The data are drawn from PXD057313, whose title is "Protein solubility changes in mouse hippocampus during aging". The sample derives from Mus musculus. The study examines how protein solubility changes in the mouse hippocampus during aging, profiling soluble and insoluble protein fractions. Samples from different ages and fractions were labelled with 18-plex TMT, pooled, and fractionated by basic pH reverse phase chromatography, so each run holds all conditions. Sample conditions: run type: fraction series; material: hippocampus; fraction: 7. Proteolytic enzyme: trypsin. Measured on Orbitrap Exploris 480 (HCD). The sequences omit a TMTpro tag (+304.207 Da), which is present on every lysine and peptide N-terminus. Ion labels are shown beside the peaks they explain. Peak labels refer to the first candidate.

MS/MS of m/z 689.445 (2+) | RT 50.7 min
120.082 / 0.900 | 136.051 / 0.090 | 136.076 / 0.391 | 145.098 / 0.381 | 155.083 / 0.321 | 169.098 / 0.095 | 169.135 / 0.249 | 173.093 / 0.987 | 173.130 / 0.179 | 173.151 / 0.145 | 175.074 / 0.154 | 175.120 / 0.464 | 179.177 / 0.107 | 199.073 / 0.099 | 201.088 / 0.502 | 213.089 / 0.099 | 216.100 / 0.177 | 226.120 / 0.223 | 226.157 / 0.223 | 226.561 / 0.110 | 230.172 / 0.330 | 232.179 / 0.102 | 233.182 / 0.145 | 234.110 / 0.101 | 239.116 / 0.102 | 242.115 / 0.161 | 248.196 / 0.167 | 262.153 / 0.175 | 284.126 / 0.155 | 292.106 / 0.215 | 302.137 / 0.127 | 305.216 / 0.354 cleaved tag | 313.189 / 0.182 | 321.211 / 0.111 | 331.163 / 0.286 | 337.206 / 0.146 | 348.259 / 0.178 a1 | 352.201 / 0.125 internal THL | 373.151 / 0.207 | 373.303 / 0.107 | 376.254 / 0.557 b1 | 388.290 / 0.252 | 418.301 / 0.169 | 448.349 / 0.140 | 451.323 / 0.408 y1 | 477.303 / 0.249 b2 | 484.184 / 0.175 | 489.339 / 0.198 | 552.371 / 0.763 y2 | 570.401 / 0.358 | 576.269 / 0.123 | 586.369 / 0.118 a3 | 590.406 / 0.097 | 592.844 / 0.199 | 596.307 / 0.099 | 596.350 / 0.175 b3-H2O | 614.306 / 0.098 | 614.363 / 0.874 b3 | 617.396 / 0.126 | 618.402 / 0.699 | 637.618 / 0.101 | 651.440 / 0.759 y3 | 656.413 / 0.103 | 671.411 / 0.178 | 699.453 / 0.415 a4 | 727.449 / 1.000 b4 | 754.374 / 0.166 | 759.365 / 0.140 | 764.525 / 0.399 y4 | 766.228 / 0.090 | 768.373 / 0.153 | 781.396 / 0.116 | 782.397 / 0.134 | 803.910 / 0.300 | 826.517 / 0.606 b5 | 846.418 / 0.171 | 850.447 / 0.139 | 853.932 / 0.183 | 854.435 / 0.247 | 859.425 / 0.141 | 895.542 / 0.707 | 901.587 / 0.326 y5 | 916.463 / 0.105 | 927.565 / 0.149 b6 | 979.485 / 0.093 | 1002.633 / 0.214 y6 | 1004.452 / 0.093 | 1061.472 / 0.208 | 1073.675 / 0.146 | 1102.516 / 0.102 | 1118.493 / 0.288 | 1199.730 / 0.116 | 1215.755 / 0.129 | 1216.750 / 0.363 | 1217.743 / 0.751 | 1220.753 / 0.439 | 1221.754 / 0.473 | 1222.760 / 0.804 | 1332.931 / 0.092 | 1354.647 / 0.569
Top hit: ATHLVTK (0.99)
Modifications: only the fixed ones; Elemental formula: C50[13C]14H110N12[15N]4O16; Theoretical neutral mass: 1376.8637 Da; Matched intensity: 28%; Bonds covered: 6 of 6; Protein match: Serine/threonine-protein kinase SIK3 (Sik3, Q6P4S6); Position in protein: 83-89; Precursor neutral mass: 1376.875 Da; Residues the ladder does not order: none